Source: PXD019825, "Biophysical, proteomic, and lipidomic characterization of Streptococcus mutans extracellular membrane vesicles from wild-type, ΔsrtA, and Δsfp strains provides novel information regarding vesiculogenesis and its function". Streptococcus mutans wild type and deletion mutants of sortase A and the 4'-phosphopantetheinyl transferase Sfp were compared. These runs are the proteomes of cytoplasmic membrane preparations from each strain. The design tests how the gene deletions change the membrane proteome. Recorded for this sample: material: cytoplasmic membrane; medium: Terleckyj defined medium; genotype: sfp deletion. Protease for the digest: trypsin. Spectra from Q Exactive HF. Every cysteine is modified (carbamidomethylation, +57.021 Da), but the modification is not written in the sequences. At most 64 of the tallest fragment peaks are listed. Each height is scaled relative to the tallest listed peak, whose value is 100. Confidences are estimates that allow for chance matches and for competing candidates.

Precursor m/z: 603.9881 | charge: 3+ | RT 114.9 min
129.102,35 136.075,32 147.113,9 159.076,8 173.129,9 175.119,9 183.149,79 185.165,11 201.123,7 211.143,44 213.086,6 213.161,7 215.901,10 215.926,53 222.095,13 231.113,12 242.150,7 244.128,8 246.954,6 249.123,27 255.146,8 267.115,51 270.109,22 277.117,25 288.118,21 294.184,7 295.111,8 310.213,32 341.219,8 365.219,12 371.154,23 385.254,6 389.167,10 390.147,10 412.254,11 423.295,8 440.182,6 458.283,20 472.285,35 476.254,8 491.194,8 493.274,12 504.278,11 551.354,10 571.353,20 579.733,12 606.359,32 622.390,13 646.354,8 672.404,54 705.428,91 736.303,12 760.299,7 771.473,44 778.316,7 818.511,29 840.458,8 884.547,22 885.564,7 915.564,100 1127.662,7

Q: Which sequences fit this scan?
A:
* EFMTGETVPIVLQAFK - 0.99

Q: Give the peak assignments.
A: y1-H2O at 129.102, y1 at 147.113, a2 at 249.123, TGE-H2O internal at 270.109, b2 at 277.117, TGE internal at 288.118, y2 at 294.184, VPI internal at 310.213, VLQ internal at 341.219, y3 at 365.219, TGET internal at 389.167, b3-H2O at 390.147, VLQA internal at 412.254, PIVL internal at 423.295, y8++ at 458.283, y4-NH3 at 476.254, b4-H2O at 491.194, y4 at 493.274, PIVLQ internal at 551.354, y5 at 606.359, PIVLQA internal at 622.390, y6 at 705.428, b7-H2O at 778.316, y7 at 818.511, y8 at 915.564
Likely co-fragmented peptide: MYEFLDKLVTVSLPR, charge 3, m/z 604.33; its peaks: y1 at 175.119, b2 at 295.111, y3 at 385.254, y4 at 472.285, y5 at 571.353, y6 at 672.404, y7 at 771.473